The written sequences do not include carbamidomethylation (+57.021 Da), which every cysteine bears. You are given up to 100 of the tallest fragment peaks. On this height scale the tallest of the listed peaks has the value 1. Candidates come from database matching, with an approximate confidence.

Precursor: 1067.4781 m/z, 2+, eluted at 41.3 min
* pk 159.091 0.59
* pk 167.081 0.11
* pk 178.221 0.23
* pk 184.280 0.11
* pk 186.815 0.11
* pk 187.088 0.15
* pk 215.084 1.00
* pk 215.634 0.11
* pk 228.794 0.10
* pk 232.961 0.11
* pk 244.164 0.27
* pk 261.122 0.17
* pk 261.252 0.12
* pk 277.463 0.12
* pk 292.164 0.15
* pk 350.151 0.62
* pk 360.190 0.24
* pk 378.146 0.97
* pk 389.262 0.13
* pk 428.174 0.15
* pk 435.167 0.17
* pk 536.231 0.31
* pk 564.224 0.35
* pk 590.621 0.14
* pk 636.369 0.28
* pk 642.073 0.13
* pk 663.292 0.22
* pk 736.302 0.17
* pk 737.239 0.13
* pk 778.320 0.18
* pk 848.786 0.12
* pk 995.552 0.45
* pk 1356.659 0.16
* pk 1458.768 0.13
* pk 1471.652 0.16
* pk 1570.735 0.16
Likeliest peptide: [+26.0157]-MGYWVDMDDPYVTYKPK (confidence 90%)
PTMs: an acetaldehyde adduct on the N-terminus; Monoisotopic mass: 2132.9587 Da; Mass error: -8.0 ppm; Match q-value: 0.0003; From protein: Isoleucine--tRNA ligase (ileS, A5FM29); Order not fixed by the main ion series: M1-G2, M7-D9, P10-V12, T13-K15, P16-K17
Fragment matches: 159.091 -> Imm-W | 187.088 -> a2 | 215.084 -> b2 | 244.164 -> y2 | 261.122 -> int(PY) | 292.164 -> int(YK) | 350.151 -> a3 | 360.190 -> int(PYV) | 378.146 -> b3 | 536.231 -> a4 | 564.224 -> b4 | 636.369 -> y5 | 663.292 -> b5 | 778.320 -> b6 | 995.552 -> y8 | 1570.735 -> y13

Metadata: The sample is from Flavobacterium johnsoniae UW101. The sample: strain: UW101; material: soluble fraction; extract: SDS-PAGE gel bands, trypsin digest. Proteolysis was carried out with trypsin. The spectra were recorded on Orbitrap Fusion Lumos.